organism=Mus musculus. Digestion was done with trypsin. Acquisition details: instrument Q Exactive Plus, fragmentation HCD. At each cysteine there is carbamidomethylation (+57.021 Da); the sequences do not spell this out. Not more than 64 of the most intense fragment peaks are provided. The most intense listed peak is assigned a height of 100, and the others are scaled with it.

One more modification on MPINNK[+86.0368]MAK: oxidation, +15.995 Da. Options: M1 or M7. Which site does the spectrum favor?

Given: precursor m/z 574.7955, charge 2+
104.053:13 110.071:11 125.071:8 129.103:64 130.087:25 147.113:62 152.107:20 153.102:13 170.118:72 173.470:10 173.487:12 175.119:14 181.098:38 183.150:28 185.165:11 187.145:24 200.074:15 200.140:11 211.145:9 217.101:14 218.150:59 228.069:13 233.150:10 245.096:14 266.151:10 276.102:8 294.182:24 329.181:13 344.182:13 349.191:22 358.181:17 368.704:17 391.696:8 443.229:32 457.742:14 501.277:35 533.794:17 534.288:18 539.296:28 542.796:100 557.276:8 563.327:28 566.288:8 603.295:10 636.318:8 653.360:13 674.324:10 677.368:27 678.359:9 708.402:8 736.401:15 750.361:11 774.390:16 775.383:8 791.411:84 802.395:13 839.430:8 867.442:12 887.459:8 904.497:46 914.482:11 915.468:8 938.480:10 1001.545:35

The modification is located at M1, i.e. M[+15.9949]PINNK[+86.0368]MAK. Putting the modification on M1 matches y8++ at 501.277, y6+ at 791.411 and y7+ at 904.497; putting it on M7 does not.

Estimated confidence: probable
Identified fragments: {"542.80": "parent-CH4SO++", "791.41": "y6+", "129.10": "y1-H2O+", "147.11": "y1+", "218.15": "y2+", "904.50": "y7+", "181.10": "b2-CH4SO+", "501.28": "y8++", "1001.55": "y8+", "443.23": "internal NNK[+86.0368]", "563.33": "y4+", "677.37": "y5+", "130.09": "y1-NH3+", "294.18": "b3-CH4SO+", "349.19": "y3+", "358.18": "b3+", "774.39": "y6-NH3+", "736.40": "b6-CH4SO+", "245.10": "b2+", "217.10": "a2+", "104.05": "imm. M", "653.36": "internal PINNK[+86.0368]", "867.44": "b7-CH4SO+", "200.14": "y2-H2O+", "938.48": "b8-CH4SO+", "391.70": "b6-H2O++", "566.29": "parent-NH3++", "887.46": "y7-NH3+"}